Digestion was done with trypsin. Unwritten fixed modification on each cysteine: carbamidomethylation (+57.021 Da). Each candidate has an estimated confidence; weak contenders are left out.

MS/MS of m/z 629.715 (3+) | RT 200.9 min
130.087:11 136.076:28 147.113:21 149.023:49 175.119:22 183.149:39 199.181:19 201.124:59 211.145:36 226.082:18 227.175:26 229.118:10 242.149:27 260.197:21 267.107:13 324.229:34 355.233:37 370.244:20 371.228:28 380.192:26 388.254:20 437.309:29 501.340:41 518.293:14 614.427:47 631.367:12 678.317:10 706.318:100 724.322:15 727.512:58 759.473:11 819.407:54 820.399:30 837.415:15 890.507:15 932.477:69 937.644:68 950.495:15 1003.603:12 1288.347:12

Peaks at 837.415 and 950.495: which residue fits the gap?
The match is leucine or isoleucine (L/I): gap 113.080, residue mass 113.084.

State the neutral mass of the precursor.
Take the m/z, subtract 1.00728, multiply what remains by 3, and you get 1886.123 Da.

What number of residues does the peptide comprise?
The peptide has 16 residues.

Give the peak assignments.
130.087 -> y1-NH3 | 147.113 -> y1 | 183.149 -> int LP-CO | 199.181 -> int LL-CO | 211.145 -> int LP | 226.082 -> b2-H2O | 227.175 -> int LL | 242.149 -> int IQ | 260.197 -> y2 | 267.107 -> int EH | 324.229 -> int LLP | 355.233 -> int LIQ | 370.244 -> y3-H2O | 371.228 -> y3-NH3 | 380.192 -> int LEH | 388.254 -> y3 | 501.340 -> y4 | 614.427 -> y5 | 706.318 -> b6-H2O | 724.322 -> b6 | 727.512 -> y6 | 819.407 -> b7-H2O | 820.399 -> b7-NH3 | 837.415 -> b7 | 932.477 -> b8-H2O | 937.644 -> y8 | 950.495 -> b8

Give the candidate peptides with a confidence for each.
ENTLEHLLPLLLIQLK
P(correct): 0.99
Not ruled out: -

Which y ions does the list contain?
y1, y2, y3, y4, y5, y6 and y8.